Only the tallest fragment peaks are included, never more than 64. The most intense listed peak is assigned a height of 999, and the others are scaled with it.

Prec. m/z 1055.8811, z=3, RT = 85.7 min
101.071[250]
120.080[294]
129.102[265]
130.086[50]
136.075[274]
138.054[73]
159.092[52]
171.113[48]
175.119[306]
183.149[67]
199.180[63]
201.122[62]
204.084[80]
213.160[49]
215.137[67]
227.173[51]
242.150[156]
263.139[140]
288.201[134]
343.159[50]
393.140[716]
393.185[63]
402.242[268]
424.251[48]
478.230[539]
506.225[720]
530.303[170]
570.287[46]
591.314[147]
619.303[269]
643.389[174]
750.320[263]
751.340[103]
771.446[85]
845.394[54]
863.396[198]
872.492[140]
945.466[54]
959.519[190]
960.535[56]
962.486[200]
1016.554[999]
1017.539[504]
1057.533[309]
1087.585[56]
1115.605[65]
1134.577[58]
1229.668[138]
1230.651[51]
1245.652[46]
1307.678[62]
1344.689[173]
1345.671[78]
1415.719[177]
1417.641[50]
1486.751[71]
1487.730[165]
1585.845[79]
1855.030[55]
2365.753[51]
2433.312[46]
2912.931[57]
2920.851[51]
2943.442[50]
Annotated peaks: 175.119 (y1), 288.201 (y2), 402.242 (y3), 530.303 (y4), 643.389 (y5), 771.446 (y6), 872.492 (y7), 959.519 (y8), 1016.554 (y9), 1115.605 (y10), 1229.668 (y11), 1344.689 (y12), 1415.719 (y13), 1486.751 (y14), 1585.845 (y15), 393.140 (b3), 506.225 (b4), 619.303 (b5), 863.396 (b7), 478.230 (a4), 591.314 (a5), 171.113 (internal VA), 199.180 (internal LI-CO), 213.160 (internal LV), 227.173 (internal LI), 242.150 (internal QL), 101.071 (immonium Q), 136.075 (immonium Y)
Sequence: LC[+47.9847]QLIDEYTQILVVAADNVGSTQLQNIR
Match confidence: 45%
Also possible: IC[+47.9847]QLIDEYTQILVVAADNVGSTQLQNIR [45%]
Observed mass: 3164.621 Da

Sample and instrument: Taxonomy: Arabidopsis thaliana. Conditions of this sample: strain: Col-0; material: seedling nuclei; time: 15-day-old seedlings; medium: MS medium with 1% sucrose; extract: nuclear protein extract. Peptides were produced with trypsin as the protease. Tandem mass spectra were obtained on Q Exactive Plus.